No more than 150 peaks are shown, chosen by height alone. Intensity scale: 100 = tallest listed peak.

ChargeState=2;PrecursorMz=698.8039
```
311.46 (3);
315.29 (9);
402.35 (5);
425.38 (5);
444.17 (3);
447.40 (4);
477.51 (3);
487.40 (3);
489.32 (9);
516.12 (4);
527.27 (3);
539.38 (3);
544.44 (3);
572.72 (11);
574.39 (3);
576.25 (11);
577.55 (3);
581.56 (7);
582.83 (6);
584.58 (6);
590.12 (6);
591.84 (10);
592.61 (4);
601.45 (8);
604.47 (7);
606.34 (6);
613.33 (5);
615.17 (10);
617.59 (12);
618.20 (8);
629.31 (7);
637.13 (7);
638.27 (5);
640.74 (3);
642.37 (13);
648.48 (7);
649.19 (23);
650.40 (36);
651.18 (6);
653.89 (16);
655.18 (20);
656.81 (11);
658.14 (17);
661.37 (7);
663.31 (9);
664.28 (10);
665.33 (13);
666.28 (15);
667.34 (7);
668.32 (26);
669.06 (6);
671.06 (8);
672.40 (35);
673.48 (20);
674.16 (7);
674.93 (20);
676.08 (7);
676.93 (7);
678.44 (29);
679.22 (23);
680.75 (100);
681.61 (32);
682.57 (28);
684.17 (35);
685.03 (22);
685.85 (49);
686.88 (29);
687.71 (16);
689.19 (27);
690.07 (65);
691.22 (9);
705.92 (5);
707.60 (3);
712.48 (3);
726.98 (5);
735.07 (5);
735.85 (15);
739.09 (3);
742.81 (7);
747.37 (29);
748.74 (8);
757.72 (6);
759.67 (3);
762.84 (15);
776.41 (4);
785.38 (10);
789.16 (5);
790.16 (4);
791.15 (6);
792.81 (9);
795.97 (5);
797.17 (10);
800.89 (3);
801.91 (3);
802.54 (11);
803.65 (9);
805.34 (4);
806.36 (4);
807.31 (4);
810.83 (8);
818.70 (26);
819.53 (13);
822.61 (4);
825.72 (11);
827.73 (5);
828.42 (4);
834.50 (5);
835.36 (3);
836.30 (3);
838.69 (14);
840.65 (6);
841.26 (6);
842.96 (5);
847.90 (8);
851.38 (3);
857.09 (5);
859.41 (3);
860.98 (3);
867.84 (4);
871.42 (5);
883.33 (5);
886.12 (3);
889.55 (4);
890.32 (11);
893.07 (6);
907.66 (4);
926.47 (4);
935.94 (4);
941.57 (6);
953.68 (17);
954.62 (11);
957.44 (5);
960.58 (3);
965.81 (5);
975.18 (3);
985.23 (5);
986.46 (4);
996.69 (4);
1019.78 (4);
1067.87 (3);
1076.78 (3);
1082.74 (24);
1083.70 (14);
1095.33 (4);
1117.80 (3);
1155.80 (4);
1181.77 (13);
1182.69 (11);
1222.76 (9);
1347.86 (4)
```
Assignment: SQVEDM(+15.99)DSSVQR (high)
Formula: C53H89N17O25S
Cleavages seen: 5 of 11
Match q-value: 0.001
Precursor neutral mass: 1395.593 Da
Order taken from the database: S1-V3, D5-D7, V10-R12
Peak labels:
- b3, 315.29
- y3, 402.35
- b4, 444.17
- y4, 489.32
- y5, 576.25
- b6-NH3, 689.19
- prec-H2O++, 690.07
- b8-H2O, 890.32

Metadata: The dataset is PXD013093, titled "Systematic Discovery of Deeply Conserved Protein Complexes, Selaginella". The sample was prepared from Selaginella moellendorffii. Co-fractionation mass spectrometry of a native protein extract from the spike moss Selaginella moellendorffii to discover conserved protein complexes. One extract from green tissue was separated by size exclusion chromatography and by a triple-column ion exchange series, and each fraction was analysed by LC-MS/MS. Conditions of this sample: run type: fraction series; material: green tissue; extract: native protein extract, size exclusion chromatography; fraction: SEC fraction 04. Proteins were proteolysed with trypsin. The instrument was Orbitrap Fusion Lumos. Expect fragment mass errors of up to 0.5 m/z.